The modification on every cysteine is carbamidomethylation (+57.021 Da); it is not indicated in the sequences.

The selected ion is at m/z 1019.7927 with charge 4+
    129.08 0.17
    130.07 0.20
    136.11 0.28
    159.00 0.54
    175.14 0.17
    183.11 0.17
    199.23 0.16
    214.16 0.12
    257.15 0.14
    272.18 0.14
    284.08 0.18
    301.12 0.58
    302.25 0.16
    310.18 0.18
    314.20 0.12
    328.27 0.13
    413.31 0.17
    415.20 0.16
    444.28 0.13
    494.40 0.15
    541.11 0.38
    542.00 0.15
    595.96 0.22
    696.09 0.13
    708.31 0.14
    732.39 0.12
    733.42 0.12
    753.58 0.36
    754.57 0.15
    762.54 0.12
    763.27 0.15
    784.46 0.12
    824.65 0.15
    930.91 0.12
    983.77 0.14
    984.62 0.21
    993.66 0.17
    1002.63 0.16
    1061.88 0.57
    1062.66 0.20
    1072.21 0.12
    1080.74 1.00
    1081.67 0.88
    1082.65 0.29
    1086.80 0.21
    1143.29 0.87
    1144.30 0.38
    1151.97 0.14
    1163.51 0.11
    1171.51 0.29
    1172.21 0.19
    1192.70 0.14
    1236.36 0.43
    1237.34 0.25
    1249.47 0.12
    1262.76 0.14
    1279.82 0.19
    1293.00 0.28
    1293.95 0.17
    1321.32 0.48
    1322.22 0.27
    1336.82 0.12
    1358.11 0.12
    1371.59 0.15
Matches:
  YHPKEEPSLIQIDSERAQYWLGVGAQPTEPVLALLK - highly likely, 90%
Formula: C187H291N47O55
Calculated mass: 4075.1419 Da
Precursor mass error: -0.0 ppm
Intensity explained: 47%
Backbone bonds with an ion: 13 of 35
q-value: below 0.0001
Protein match: Small ribosomal subunit protein bS16 (rpsP, A0QV37)
Organism: Mycolicibacterium smegmatis
Measured neutral mass: 4075.142 Da
Fragment ions: 1080.74 y10+; 1143.29 b19++; 301.12 b2+; 1061.88 b18++; 159.00 immonium W; 1321.32 b22++ or y24++; 1236.36 b20++; 541.11 y10++ or b9++; 753.58 y7+; 1293.00 b21++; 136.11 immonium Y; 1279.82 y12+; 824.65 b20+++; 754.57 y7+ 13C; 708.31 b18+++; 1262.76 y12-NH3+; 983.77 y9+; 328.27 b5++; 444.28 y4+; 1336.82 y13+; 784.46 b6+

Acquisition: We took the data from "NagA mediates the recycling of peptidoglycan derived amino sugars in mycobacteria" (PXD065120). organism=Mycolicibacterium smegmatis. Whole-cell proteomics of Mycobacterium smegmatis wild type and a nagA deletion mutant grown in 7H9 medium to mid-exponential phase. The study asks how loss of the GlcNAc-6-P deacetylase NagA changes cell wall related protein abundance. Recorded for this sample: material: whole cells; medium: Middlebrook 7H9; time: mid-exponential phase (OD600 0.8); genotype: wild type. The protein sample was treated with trypsin for digestion. Measurements were performed with Orbitrap Fusion as the instrument. Low-resolution MS/MS; allow 0.5 m/z on fragment masses.